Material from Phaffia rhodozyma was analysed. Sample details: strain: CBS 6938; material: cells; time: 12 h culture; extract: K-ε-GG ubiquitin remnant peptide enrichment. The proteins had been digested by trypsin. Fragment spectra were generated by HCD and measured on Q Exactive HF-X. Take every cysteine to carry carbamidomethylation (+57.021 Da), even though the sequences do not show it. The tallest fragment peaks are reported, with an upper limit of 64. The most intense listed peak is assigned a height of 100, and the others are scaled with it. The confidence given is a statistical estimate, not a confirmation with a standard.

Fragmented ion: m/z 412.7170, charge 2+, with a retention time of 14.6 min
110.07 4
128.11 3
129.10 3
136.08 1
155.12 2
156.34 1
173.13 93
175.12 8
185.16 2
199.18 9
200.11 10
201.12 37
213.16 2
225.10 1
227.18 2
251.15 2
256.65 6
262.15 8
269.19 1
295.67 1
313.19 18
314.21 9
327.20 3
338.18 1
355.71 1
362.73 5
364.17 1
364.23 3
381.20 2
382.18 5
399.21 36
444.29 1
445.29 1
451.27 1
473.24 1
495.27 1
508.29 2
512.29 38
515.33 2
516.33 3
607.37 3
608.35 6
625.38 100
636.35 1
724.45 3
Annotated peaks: 175.12 y1 | 508.29 y4 | 636.35 y5 | 136.08 imm Y | 451.27 y3 | 338.18 y2
Putative IDs:
  TSQGIYR (90%)
Mods: none
Calculated mass: 823.4188 Da
Error: +0.8 ppm
Intensity explained: 3%
Cleavages seen: 5 of 6
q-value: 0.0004
Source protein: S-adenosylmethionine decarboxylase (A0A0F7SXR5)
Location: 1037-1043
Taxon: Phaffia rhodozyma
Neutral mass: 823.419 Da
Stretches of unproven order: T1-S2